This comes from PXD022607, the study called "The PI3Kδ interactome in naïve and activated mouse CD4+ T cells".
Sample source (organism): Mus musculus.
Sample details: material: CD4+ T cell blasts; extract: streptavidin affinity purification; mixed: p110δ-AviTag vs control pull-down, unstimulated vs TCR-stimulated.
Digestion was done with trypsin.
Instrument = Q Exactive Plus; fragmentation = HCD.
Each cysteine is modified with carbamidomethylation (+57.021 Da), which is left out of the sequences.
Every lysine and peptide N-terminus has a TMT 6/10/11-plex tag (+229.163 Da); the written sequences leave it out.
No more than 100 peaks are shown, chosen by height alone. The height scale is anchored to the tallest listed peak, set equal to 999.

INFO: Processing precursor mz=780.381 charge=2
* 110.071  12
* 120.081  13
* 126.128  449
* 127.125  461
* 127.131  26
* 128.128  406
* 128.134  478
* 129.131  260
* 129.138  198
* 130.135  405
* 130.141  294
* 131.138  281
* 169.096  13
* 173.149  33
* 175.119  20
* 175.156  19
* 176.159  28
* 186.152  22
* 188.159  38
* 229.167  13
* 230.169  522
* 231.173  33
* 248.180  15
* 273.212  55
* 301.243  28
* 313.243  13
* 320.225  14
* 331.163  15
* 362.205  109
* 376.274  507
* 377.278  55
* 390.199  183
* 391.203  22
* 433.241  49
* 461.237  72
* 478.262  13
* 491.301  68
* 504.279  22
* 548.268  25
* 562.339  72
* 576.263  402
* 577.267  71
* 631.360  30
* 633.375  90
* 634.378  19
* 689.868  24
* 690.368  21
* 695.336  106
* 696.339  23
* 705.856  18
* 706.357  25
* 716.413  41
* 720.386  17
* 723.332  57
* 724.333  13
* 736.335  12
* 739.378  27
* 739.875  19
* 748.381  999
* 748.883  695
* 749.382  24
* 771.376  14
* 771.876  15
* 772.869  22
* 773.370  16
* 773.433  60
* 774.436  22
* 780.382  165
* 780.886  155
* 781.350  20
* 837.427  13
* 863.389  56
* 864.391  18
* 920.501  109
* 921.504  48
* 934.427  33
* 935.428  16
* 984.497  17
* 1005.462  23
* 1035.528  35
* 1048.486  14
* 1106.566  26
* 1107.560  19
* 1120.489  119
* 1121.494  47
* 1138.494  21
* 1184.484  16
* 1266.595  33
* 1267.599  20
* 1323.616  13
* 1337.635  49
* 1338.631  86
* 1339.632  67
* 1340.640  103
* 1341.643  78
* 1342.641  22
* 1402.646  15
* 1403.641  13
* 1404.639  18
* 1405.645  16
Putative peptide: CADFGM(ox)AADK [0.99]
Modified residues: oxidation on M6
Molecular formula: C60[13C]8H108N14[15N]2O21S2
Calculated monoisotopic mass: 1558.7525 Da
Cleavages seen: 8 of 9
Organism: Mus musculus
Fragment matches: 376.27 (y(1)), 491.30 (y(2)), 562.34 (y(3)), 633.38 (y(4)), 837.43 (y(6)), 984.50 (y(7)), 390.20 (b(1)), 461.24 (b(2)), 576.26 (b(3)), 723.33 (b(4)), 1184.48 (b(9)), 716.41 (y(5)-64), 773.43 (y(6)-64), 920.50 (y(7)-64), 1035.53 (y(8)-64), 1106.57 (y(9)-64), 863.39 (b(6)-64), 934.43 (b(7)-64), 1005.46 (b(8)-64), 1120.49 (b(9)-64), 362.21 (a(1)), 433.24 (a(2)), 548.27 (a(3)), 695.34 (a(4)), 748.38 (parent-64(2+)), 771.38 (parent-18(2+)), 780.38 (parent(2+)), 120.08 (F immonium), 230.17 (tag ion), 126.13 (reporter ion), 127.13 (reporter ion), 127.13 (reporter ion), 128.13 (reporter ion), 128.13 (reporter ion), 129.13 (reporter ion), 129.14 (reporter ion), 130.14 (reporter ion), 130.14 (reporter ion), 131.14 (reporter ion), 231.17 (tag ion iso1), 377.28 (y(1) iso1), 391.20 (b(1) iso1), 577.27 (b(3) iso1), 634.38 (y(4) iso1), 696.34 (a(4) iso1), 724.33 (b(4) iso1), 748.88 (parent-64(2+) iso1), 749.38 (parent-64(2+) iso2), 771.88 (parent-18(2+) iso1), 774.44 (y(6)-64 iso1), 780.89 (parent(2+) iso1), 864.39 (b(6)-64 iso1), 921.50 (y(7)-64 iso1), 935.43 (b(7)-64 iso1), 1107.56 (y(9)-64 iso1), 1121.49 (b(9)-64 iso1)